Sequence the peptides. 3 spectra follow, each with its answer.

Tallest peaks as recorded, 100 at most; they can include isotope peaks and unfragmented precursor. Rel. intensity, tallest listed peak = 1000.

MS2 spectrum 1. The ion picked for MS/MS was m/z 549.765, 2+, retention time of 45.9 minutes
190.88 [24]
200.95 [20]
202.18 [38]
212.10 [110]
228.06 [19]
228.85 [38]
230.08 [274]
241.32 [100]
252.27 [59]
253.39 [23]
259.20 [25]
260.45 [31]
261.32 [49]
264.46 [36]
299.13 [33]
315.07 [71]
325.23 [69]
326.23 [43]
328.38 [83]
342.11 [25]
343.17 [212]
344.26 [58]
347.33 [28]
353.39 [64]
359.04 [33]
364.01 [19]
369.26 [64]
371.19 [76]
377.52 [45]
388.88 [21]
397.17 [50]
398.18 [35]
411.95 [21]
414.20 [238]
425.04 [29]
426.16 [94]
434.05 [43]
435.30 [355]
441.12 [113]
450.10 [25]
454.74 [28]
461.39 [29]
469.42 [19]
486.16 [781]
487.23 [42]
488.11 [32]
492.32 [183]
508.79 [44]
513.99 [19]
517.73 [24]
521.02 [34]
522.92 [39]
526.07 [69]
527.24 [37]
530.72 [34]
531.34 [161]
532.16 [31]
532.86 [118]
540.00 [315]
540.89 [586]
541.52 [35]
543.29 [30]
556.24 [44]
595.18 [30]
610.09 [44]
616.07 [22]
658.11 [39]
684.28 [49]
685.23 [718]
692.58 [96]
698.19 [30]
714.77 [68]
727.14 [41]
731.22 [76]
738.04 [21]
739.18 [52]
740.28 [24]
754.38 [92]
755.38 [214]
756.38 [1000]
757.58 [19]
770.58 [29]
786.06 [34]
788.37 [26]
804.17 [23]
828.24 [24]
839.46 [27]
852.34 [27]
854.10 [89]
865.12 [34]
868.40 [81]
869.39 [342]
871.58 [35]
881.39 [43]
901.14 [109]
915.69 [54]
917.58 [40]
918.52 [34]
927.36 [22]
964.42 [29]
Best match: DNLAEDIM(+15.99)R(+6.02) (almost certain, 99%)
Chemical formula: C37[13C]6H73N13O18S; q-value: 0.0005; Source protein: Vimentin (Vim, P20152)
Peak identities: 202.18 is a(2), 212.10 is b(2)-H2O, 230.08 is b(2), 325.23 is b(3)-H2O, 343.17 is b(3), 397.17 is b(4)-NH3, 414.20 is b(4), 435.30 is y(7) 2+, 441.12 is y(3), 492.32 is y(8) 2+, 540.89 is prec-H2O 2+, 543.29 is b(5), 556.24 is y(4), 685.23 is y(5), 754.38 is b(7)-NH3, 756.38 is y(6), 757.58 is y(6) M+1, 869.39 is y(7)

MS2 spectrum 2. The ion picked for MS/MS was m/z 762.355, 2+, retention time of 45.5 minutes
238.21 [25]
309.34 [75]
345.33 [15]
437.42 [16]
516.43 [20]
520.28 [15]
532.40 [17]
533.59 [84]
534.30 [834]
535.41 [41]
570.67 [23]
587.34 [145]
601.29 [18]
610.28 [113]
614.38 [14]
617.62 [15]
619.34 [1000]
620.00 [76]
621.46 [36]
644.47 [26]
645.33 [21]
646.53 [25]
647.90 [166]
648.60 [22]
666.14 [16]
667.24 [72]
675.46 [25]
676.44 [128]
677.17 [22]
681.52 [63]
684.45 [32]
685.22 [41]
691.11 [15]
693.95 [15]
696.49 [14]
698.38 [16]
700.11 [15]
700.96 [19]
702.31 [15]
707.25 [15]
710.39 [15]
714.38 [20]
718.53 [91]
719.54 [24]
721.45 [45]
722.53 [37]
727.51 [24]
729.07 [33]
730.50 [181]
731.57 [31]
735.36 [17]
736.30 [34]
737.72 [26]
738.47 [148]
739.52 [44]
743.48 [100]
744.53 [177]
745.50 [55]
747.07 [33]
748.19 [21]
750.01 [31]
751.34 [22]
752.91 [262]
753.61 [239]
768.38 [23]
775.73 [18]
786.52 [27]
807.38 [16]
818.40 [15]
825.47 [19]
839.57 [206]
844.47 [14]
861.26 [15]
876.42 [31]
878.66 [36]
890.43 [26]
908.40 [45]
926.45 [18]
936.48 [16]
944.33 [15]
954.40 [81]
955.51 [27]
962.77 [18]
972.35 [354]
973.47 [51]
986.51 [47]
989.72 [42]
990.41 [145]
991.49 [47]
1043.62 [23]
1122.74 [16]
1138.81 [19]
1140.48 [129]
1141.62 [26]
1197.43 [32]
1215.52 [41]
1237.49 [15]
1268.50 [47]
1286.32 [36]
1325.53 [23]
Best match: GDGGPPGM(+15.99)TGFPGAAGR(+6.02) (almost certain, 99%)
Chemical formula: C57[13C]6H96N20O22S; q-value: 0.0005; Source protein: Collagen alpha-2(I) chain (Col1a2, Q01149)
Peak identities: 238.21 is y(2), 309.34 is y(3), 516.43 is y(6)-H2O, 534.30 is y(6), 535.41 is y(6) M+1, 610.28 is y(13)-H2O 2+, 619.34 is y(13) 2+, 647.90 is y(14) 2+, 667.24 is b(8)-H2O, 676.44 is y(15) 2+, 681.52 is y(7), 685.22 is b(8), 721.45 is y(8)-NH3, 738.47 is y(8), 739.52 is y(8) M+1, 753.61 is prec-H2O 2+, 768.38 is b(9)-H2O, 786.52 is b(9), 839.57 is y(9), 972.35 is b(11)-H2O, 973.47 is b(11)-H2O M+1, 986.51 is y(10), 990.41 is b(11), 991.49 is b(11) M+1, 1043.62 is y(11), 1140.48 is y(12), 1141.62 is y(12) M+1, 1197.43 is b(14)-H2O, 1215.52 is b(14), 1268.50 is b(15)-H2O, 1325.53 is b(16)-H2O

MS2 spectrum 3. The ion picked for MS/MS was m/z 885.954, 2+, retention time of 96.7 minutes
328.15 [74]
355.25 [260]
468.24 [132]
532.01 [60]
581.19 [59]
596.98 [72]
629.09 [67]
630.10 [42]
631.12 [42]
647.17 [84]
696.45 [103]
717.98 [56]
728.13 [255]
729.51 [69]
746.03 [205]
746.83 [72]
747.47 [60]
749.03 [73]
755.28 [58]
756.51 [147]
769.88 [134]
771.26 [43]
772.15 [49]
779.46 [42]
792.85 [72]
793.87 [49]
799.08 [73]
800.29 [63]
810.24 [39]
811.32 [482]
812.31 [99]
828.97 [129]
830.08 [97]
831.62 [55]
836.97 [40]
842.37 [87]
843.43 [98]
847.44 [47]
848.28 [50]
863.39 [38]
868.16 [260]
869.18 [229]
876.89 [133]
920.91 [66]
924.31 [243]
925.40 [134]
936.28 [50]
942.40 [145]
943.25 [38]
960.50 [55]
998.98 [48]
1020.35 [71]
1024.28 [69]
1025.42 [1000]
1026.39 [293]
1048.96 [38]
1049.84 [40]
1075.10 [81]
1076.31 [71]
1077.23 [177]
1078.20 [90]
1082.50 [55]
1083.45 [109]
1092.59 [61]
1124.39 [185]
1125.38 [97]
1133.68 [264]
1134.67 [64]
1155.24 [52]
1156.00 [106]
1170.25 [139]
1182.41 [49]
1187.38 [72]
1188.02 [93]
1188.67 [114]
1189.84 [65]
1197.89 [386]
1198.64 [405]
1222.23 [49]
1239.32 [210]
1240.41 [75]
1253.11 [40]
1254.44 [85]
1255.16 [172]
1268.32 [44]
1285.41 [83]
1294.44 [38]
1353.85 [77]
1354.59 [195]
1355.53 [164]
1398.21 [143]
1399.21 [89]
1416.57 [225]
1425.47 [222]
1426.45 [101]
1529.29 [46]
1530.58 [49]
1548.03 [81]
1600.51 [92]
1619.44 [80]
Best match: MTLADDVTLDDLIMAK(+6.02) (almost certain, 99%)
Chemical formula: C69[13C]6H129N17O27S2; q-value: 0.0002; Source protein: 26S proteasome regulatory subunit 4 (Psmc1, P62192)
Peak identities: 328.15 is b(3)-H2O, 355.25 is y(3), 468.24 is y(4), 532.01 is b(5), 581.19 is y(5), 629.09 is b(6)-H2O, 647.17 is b(6), 696.45 is y(6), 728.13 is b(7)-H2O, 746.03 is b(7), 769.88 is y(14) 2+, 811.32 is y(7), 812.31 is y(7) M+1, 876.89 is prec-H2O 2+, 924.31 is y(8), 925.40 is y(8) M+1, 942.40 is b(9)-H2O, 943.25 is b(9)-H2O M+1, 960.50 is b(9), 1025.42 is y(9), 1026.39 is y(9) M+1, 1124.39 is y(10), 1125.38 is y(10) M+1, 1239.32 is y(11), 1240.41 is y(11) M+1, 1285.41 is b(12)-H2O, 1354.59 is y(12), 1355.53 is y(12) M+1, 1416.57 is b(13), 1425.47 is y(13), 1426.45 is y(13) M+1, 1600.51 is b(15)-H2O

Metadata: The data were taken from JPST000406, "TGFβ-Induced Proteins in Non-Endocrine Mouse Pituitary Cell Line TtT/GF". Sampled organism(s): Mus musculus. The study asks which proteins are induced by TGFβ in the mouse pituitary cell line TtT/GF, which has folliculostellate and pericyte-like properties. SILAC was used: vehicle-treated cells in light medium were mixed with heavy-labelled cells treated with TGFβ or with the TGFβ receptor I inhibitor SB431542, in three experiments, with fractionated samples measured twice. Digestion: trypsin. The instrument used was LTQ Orbitrap. The fragment scans are low resolution (about ±0.5 m/z).